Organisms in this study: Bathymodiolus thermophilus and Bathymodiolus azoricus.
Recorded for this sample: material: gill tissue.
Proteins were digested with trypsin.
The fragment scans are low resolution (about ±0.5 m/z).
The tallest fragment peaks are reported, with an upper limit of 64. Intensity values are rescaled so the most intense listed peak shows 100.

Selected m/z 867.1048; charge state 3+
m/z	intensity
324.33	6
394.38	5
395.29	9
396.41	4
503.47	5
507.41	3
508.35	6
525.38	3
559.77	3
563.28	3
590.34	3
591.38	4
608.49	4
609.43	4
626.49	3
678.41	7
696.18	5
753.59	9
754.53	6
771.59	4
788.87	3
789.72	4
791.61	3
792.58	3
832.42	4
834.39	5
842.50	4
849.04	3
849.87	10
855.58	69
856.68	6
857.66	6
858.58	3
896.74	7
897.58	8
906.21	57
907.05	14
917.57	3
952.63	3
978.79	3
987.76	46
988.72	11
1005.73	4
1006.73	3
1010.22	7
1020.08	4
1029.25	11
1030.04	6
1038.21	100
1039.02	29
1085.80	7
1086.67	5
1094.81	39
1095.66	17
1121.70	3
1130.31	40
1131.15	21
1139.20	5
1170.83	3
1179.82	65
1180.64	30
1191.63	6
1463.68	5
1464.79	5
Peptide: QIVALTYPHIGNTGTNQIDEESAK [99%]
PTMs: none
Molecular formula: C112H179N31O40
Theoretical neutral mass: 2598.2926 Da
Mass error: +0.0 ppm
Bond coverage: 11 of 23
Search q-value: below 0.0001
Precursor neutral mass: 2598.293 Da
Identified fragments:
1038.21 y19^2
1179.82 y22^2
906.21 y17^2
987.76 y18^2
1130.31 y21^2
1094.81 y20^2
1029.25 y19-H2O^2
395.29 b4-NH3 or b7^2
678.41 y6
857.66 y16^2
1463.68 y14
1464.79 y14+i
609.43 b6-NH3
563.28 y5
788.87 y15^2
626.49 b6
507.41 b5-H2O
525.38 b5